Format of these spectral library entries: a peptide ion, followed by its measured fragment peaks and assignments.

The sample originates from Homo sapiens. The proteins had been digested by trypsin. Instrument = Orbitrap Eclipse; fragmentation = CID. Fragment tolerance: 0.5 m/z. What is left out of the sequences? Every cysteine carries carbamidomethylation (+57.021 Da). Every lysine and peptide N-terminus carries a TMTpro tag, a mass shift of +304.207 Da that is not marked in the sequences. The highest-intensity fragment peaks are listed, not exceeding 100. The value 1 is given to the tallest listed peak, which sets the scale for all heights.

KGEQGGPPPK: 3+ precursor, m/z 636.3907
323.23 0.07
368.99 0.04
371.76 0.09 (y4++)
451.30 0.16 (y1)
462.34 0.11 (b3++)
508.34 0.11
512.49 0.06
521.03 0.04
521.92 0.06
526.40 0.15 (b4++)
548.47 0.17 (y2)
549.29 0.03 (y2 13C)
554.86 0.13 (b5++)
569.41 0.04
575.08 0.03
576.36 0.03
578.53 0.05
580.55 0.03
582.52 0.08
583.47 0.55 (b6++)
584.42 0.05
585.46 0.04
591.37 0.04
592.27 0.03
599.89 0.03
601.23 0.73
602.32 0.05
603.68 0.06
604.66 0.23
606.77 0.09
608.21 0.03
609.51 0.10
611.54 0.17
612.16 0.07
613.13 0.05
614.05 0.04
614.97 0.10
615.92 0.09
618.18 0.11
619.14 0.08
620.47 0.11
621.94 0.06
622.90 0.04
624.71 0.05
625.65 0.05
627.25 0.12
630.35 0.05
645.34 0.10 (y3)
646.50 0.05 (y3 13C)
649.03 0.04
654.81 0.10
666.35 0.04
678.63 0.19
680.57 0.05
697.58 0.07
722.71 0.04
723.49 0.04
724.47 0.03
737.57 0.04 (b1)
742.49 0.23 (y4)
743.63 0.05 (y4 13C)
771.18 0.06
792.75 0.04
794.22 0.14
795.36 0.28
796.33 0.26
799.51 0.06 (y5)
802.17 0.05
805.38 0.03
821.49 0.05
838.16 0.09
839.33 0.15
839.98 0.07
856.48 0.09 (y6)
857.59 0.04 (y6 13C)
861.35 0.04
865.28 0.05
866.36 0.07
867.29 0.09
868.23 0.09
873.33 0.25
874.24 0.73
875.31 0.74
876.29 1.00
877.14 0.80
878.10 0.05
889.23 0.03
890.41 0.04
967.53 0.03
984.59 0.04 (y7)
1110.65 0.05
1111.58 0.07
1112.57 0.03
1113.73 0.04 (y8)
1114.74 0.06
1115.59 0.08
1116.67 0.11
1117.67 0.06
1165.65 0.10 (b6)
1166.59 0.03 (b6 13C)
ID confidence: 0.99

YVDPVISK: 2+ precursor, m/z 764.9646
451.32 0.35 (y1)
452.26 0.10 (y1 13C)
468.31 0.16 (b1)
538.35 0.19 (y2)
539.37 0.10
552.27 0.09
564.40 0.16
567.36 0.18 (b2)
634.46 0.09
651.46 0.19 (y3)
658.75 0.09
665.39 0.12
666.41 0.10
667.58 0.11
673.45 0.07
676.36 0.09
677.38 0.11
678.67 0.07
681.37 0.10
682.36 1.00 (b3)
683.35 0.21 (b3 13C)
687.30 0.08
693.64 0.15
694.45 0.12
697.46 0.08
698.72 0.10
701.62 0.10
702.45 0.08
704.55 0.16
708.19 0.15
714.71 0.09
718.61 0.09
720.50 0.08
721.41 0.11
724.61 0.09
728.78 0.17
729.61 0.54
733.03 0.59
735.89 0.09
737.50 0.12
738.40 0.11
741.68 0.07
742.62 0.10
743.67 0.39
744.74 0.14
745.91 0.14
747.28 0.15
748.46 0.11
749.30 0.09
750.26 0.13
751.00 0.14
752.56 0.12
753.34 0.07
755.96 0.19 (p-H2O++)
782.76 0.08
794.24 0.13
807.49 0.07
810.55 0.22
811.45 0.07
822.85 0.08
828.00 0.13
831.96 0.35
847.57 0.98 (y5)
848.54 0.23 (y5 13C)
864.31 0.07
869.50 0.22
871.15 0.08
878.53 0.17 (b5)
894.72 0.08
895.78 0.10
912.15 0.07
916.06 0.09
923.42 0.11
937.89 0.08
946.82 0.08
947.72 0.07
962.58 0.24 (y6)
963.71 0.08 (y6 13C)
965.59 0.08
966.27 0.24
967.13 0.21
968.06 0.19
991.53 0.16 (b6)
995.39 0.07
1030.63 0.13
1061.58 0.18 (y7)
1066.53 0.10
1068.30 0.09
1069.33 0.19
1070.32 0.07
1078.57 0.12 (b7)
1299.70 0.08
1367.79 0.09
1368.78 0.20
1369.77 0.16
1370.80 0.13
1371.78 0.15
1372.69 0.15
1373.69 0.28
1374.68 0.28
ID confidence: 0.99

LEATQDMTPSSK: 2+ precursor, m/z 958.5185
390.30 0.06 (a1)
418.29 0.11 (b1)
451.31 0.09 (y1)
489.40 0.04
538.32 0.11 (y2)
547.36 0.17 (b2)
618.41 0.11 (b3)
625.56 0.04
719.48 0.10 (b4)
721.43 0.05
722.47 1.00 (y4)
723.44 0.13 (y4 13C)
731.42 0.07
745.81 0.06
779.49 0.04
823.51 0.20 (y5)
824.47 0.05 (y5 13C)
829.46 0.06 (b5-H2O)
843.72 0.06
845.51 0.22
847.47 0.15 (b5)
859.63 0.05
869.94 0.05
884.81 0.05
898.58 0.04
904.36 0.08
905.10 0.13
907.65 0.04
909.95 0.06
913.51 0.04
914.48 0.06
915.33 0.04
917.97 0.22
920.88 0.04
923.58 0.10
924.64 0.04
925.73 0.05
926.74 0.06
927.69 0.07
930.71 0.41
931.55 0.09
933.89 0.15
935.69 0.06
936.57 0.21 (y6-H2O)
938.37 0.05
938.99 0.04
940.54 0.18
941.59 0.06
949.55 0.08 (p-H2O++)
962.48 0.08 (b6)
993.73 0.04
995.80 0.04
1011.86 0.06
1019.48 0.04
1033.90 0.08
1052.38 0.08
1060.55 0.05
1069.57 0.17 (y7)
1086.41 0.04
1091.62 0.05
1093.57 0.23 (b7)
1094.52 0.06 (b7 13C)
1106.33 0.06
1110.64 0.04
1125.15 0.08
1147.99 0.04
1150.58 0.09
1151.65 0.04
1176.58 0.14 (b8-H2O)
1180.37 0.04
1193.43 0.04
1194.60 0.62 (b8)
1195.54 0.17 (b8 13C)
1197.63 0.09 (y8)
1298.62 0.11 (y9)
1299.57 0.06 (y9 13C)
1348.88 0.04
1350.93 0.05
1356.41 0.04
1357.34 0.09
1358.41 0.10
1359.39 0.11
1360.24 0.04
1369.73 0.14 (y10)
1370.76 0.05 (y10 13C)
1378.64 0.04 (b10)
1465.80 0.05 (b11)
1480.73 0.04 (y11-H2O)
1498.70 0.16 (y11)
1499.66 0.06 (y11 13C)
1686.78 0.06
1754.89 0.08
1755.84 0.12
1756.86 0.14
1757.87 0.09
1758.96 0.12
1759.94 0.13
1760.86 0.24
1761.85 0.22
1763.02 0.05
ID confidence: 0.99

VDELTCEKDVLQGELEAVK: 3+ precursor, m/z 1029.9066
451.35 0.50 (y1)
550.38 0.16 (y2)
621.42 0.20 (y3)
685.43 0.16
750.42 0.23 (y4)
780.43 0.21
785.73 0.15
792.51 0.22 (b8++)
849.98 0.76 (b9++)
852.58 0.23
862.57 0.15 (b5)
863.55 0.33 (y5)
880.56 0.19
885.65 0.14
897.40 0.14
898.64 0.15
899.47 0.40 (b10++)
900.13 0.29
908.19 0.14
915.64 0.15
916.56 0.21
921.71 0.14
928.67 0.16
938.55 0.14
943.01 0.20
947.90 0.16
948.67 0.16
955.85 0.46 (b11++)
956.65 0.28
964.55 0.18
965.64 0.41
969.25 0.22 (y12++)
971.79 0.16
973.75 0.14
980.22 0.30
981.41 0.22
983.06 0.15
984.24 0.16
985.39 0.28
986.35 0.20
988.67 0.19
991.75 0.15
993.64 0.22
994.53 0.28
995.27 0.14
996.32 0.21
997.51 0.35
998.24 0.43
1001.55 0.24
1002.60 0.29
1003.51 0.24
1004.59 0.15
1007.22 0.14
1008.28 0.19
1011.65 0.34
1012.48 0.33
1014.62 0.14
1048.47 0.17 (b13++)
1049.51 0.27 (y7)
1056.95 0.16
1099.27 0.16
1113.06 0.37 (b14++)
1113.78 0.17 (y14++)
1123.91 0.14
1142.54 0.14
1151.50 0.14 (b7)
1161.65 0.19
1169.82 0.43 (b15++)
1177.73 0.19 (y8)
1193.99 0.44
1199.01 0.14
1206.47 0.16
1220.77 0.14 (y16++)
1228.44 0.16
1230.02 0.16
1234.33 0.52 (b16++)
1269.63 0.57 (b17++)
1275.76 0.29
1283.88 0.22
1284.87 0.22
1285.64 0.16
1290.78 0.25 (y9)
1291.72 0.13 (y9 13C)
1318.37 0.17
1319.32 0.68 (b18++)
1322.93 0.16
1331.97 0.55
1332.75 0.23
1389.81 0.18 (y10)
1392.52 0.15
1421.05 0.19
1421.77 0.24
1422.77 0.17
1458.35 0.17
1464.06 0.18
1464.93 0.29
1466.01 0.61
1467.04 1.00
1467.83 0.27
1556.77 0.14
ID confidence: 0.99

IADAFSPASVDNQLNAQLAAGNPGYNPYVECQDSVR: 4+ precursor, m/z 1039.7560
432.22 0.08
501.29 0.23
604.35 0.09 (y5 or b3)
623.51 0.12
626.95 0.27 (y10++)
675.40 0.11 (b4)
684.02 0.13 (y11++)
729.39 0.12
744.96 0.11
764.35 0.17 (y6)
765.46 0.13
779.73 0.11
786.39 0.15
811.06 0.26
811.99 0.07
822.50 0.34 (b5)
823.50 0.15 (b5 13C)
825.69 0.08
842.67 1.00 (y14++)
843.54 0.14
867.64 0.21
868.54 0.09
881.76 0.24
882.44 0.15
883.30 0.08
891.55 0.10 (b6-H2O)
893.38 0.32 (y7)
894.40 0.16 (y7 13C)
899.52 0.22 (y15++)
901.34 0.09
909.50 0.46 (b6)
910.54 0.23 (b6 13C)
916.11 0.07
928.17 0.29 (y16++)
929.03 0.08
931.28 0.47
932.16 0.21
960.20 0.27
961.06 0.10
963.65 0.26 (y17++)
972.12 0.08
980.80 0.27
981.60 0.22
990.61 0.09
992.47 0.14 (y8)
993.56 0.18
994.53 0.21
995.57 0.07
998.60 0.12
999.61 0.11
1005.23 0.15
1015.42 0.12
1016.45 0.24
1017.34 0.08
1071.74 0.13 (b18-H2O++)
1072.68 0.12
1077.66 0.22 (b8)
1078.59 0.09 (b8 13C)
1080.83 0.55 (b18++)
1081.65 0.22
1083.91 0.08
1086.55 0.10
1087.43 0.08
1089.30 0.09
1108.34 0.09
1116.30 0.25 (b19++)
1117.25 0.18
1119.92 0.12
1140.43 0.09
1151.85 0.22 (b20++)
1152.61 0.10
1155.69 0.12
1157.64 0.09
1158.56 0.09
1195.17 0.13
1196.47 0.08
1210.47 0.07
1211.92 0.11
1212.84 0.13
1229.05 0.18
1237.09 0.09 (b22++)
1237.94 0.12
1252.58 0.31 (y10)
1253.55 0.29 (y10 13C)
1254.61 0.07
1264.77 0.08
1268.84 0.16 (y23++)
1269.80 0.07
1322.33 0.08
1332.93 0.08 (y24++)
1366.62 0.19 (y11)
1367.58 0.11 (y11 13C)
1368.49 0.08
1396.07 0.11
1447.62 0.25
1448.47 0.09
1453.00 0.07 (b26++)
1624.80 0.08
1683.79 0.09 (y14)
1684.68 0.11 (y14 13C)
ID confidence: 0.99

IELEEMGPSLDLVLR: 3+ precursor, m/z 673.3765
272.18 0.07
288.23 0.09 (y2)
387.19 0.05 (y3)
395.24 0.08
447.73 0.06
451.22 0.26
452.39 0.08
456.89 0.83 (y8++)
459.74 0.30 (b5++)
478.32 0.05
485.36 0.33 (y9++)
500.38 0.07 (y4)
516.53 0.08
517.38 0.06
523.37 0.05
524.48 0.05
525.40 0.30
540.23 0.05
544.45 0.08
547.33 0.08 (b2)
550.87 0.25 (y10++)
552.07 0.05
553.88 1.00 (b7++)
555.00 0.08
559.38 0.07
560.28 0.10
572.20 0.05
574.10 0.05
576.29 0.06
580.66 0.06
588.36 0.05
590.61 0.29
591.40 0.09
599.34 0.05
602.25 0.05
607.84 0.05
609.08 0.05
611.24 0.05
614.50 0.04
615.44 0.39 (y5 or y11++)
616.50 0.18
617.36 0.04
623.48 0.06
624.34 0.04
629.18 0.05
631.60 0.05
637.03 0.20 (b9-H2O++)
638.16 0.15
639.31 0.05
640.17 0.07
642.24 0.05
645.52 0.25
646.40 0.04
647.40 0.14
648.39 0.10
649.49 0.05
650.42 0.04
651.85 0.07
655.28 0.38
656.30 0.22
660.49 0.11 (b3)
661.38 0.09
663.63 0.05
664.38 0.11
693.31 0.19
694.04 0.05
698.14 0.07
702.52 0.09 (b10++)
728.47 0.14 (y6)
737.72 0.05
739.47 0.05
748.46 0.07
750.84 0.06
773.60 0.09
774.71 0.20
775.48 0.06
784.74 0.05
789.47 0.16 (b4)
809.11 0.10
815.54 0.07 (y7)
816.63 0.16 (b12++)
865.90 0.32 (b13++)
866.58 0.21
894.58 0.06
900.50 0.08 (b5-H2O)
912.56 0.83 (y8)
913.54 0.24 (y8 13C)
917.32 0.05
918.48 0.59 (b5)
919.51 0.16 (b5 13C)
922.67 0.24 (b14++)
951.55 0.05
969.57 0.46 (y9)
970.56 0.19 (y9 13C)
1033.51 0.05
1049.51 0.22 (b6)
1050.52 0.05 (b6 13C)
1100.65 0.06 (y10)
1106.61 0.36 (b7)
1107.59 0.09 (b7 13C)
ID confidence: 0.99